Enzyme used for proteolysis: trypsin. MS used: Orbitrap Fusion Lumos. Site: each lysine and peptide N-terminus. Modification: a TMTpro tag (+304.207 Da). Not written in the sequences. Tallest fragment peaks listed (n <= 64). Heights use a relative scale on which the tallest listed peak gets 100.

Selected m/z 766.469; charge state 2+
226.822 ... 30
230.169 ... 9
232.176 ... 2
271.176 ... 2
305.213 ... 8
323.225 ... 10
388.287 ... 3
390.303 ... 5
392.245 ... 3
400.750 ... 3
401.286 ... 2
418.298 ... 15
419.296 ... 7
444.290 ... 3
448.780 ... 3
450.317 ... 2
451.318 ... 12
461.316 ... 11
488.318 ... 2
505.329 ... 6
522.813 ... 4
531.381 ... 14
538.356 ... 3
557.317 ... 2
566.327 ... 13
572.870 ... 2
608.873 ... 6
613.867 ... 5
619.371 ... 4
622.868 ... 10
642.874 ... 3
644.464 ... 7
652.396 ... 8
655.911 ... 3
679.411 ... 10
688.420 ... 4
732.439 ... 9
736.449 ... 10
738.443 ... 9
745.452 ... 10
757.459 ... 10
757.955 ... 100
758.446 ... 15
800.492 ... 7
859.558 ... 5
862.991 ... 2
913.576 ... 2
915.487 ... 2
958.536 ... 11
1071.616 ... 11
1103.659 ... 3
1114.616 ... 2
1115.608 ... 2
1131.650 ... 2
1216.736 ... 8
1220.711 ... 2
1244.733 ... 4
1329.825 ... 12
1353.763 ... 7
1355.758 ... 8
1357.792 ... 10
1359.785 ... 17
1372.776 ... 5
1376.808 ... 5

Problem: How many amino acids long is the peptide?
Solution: Residues: 10.

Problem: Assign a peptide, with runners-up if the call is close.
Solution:
  RLPELMSLLR, confident, 99%

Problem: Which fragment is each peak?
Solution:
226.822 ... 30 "?"
230.169 ... 9 "?"
232.176 ... 2 "?"
271.176 ... 2 "y2-NH3"
305.213 ... 8 "whole tag"
323.225 ... 10 "?"
388.287 ... 3 "?"
390.303 ... 5 "?"
392.245 ... 3 "?"
400.750 ... 3 "?"
401.286 ... 2 "y3"
418.298 ... 15 "?"
419.296 ... 7 "?"
444.290 ... 3 "?"
448.780 ... 3 "b5-NH3^2"
450.317 ... 2 "?"
451.318 ... 12 "?"
461.316 ... 11 "b1"
488.318 ... 2 "y4"
505.329 ... 6 "?"
522.813 ... 4 "b6^2"
531.381 ... 14 "?"
538.356 ... 3 "?"
557.317 ... 2 "b7-H2O^2"
566.327 ... 13 "b7^2"
572.870 ... 2 "?"
608.873 ... 6 "?"
613.867 ... 5 "b8-H2O^2"
619.371 ... 4 "?"
622.868 ... 10 "b8^2"
642.874 ... 3 "?"
644.464 ... 7 "?"
652.396 ... 8 "?"
655.911 ... 3 "?"
679.411 ... 10 "b9^2"
688.420 ... 4 "?"
732.439 ... 9 "y6"
736.449 ... 10 "?"
738.443 ... 9 "?"
745.452 ... 10 "?"
757.459 ... 10 "precursor-H2O^2"
757.955 ... 100 "precursor-NH3^2"
758.446 ... 15 "?"
800.492 ... 7 "b4"
859.558 ... 5 "?"
862.991 ... 2 "?"
913.576 ... 2 "b5"
915.487 ... 2 "?"
958.536 ... 11 "y8"
1071.616 ... 11 "y9"
1103.659 ... 3 "a7"
1114.616 ... 2 "b7-NH3"
1115.608 ... 2 "?"
1131.650 ... 2 "b7"
1216.736 ... 8 "a8"
1220.711 ... 2 "?"
1244.733 ... 4 "b8"
1329.825 ... 12 "?"
1353.763 ... 7 "?"
1355.758 ... 8 "?"
1357.792 ... 10 "?"
1359.785 ... 17 "?"
1372.776 ... 5 "?"
1376.808 ... 5 "?"

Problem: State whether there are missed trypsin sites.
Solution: Missed sites: 1, after R1.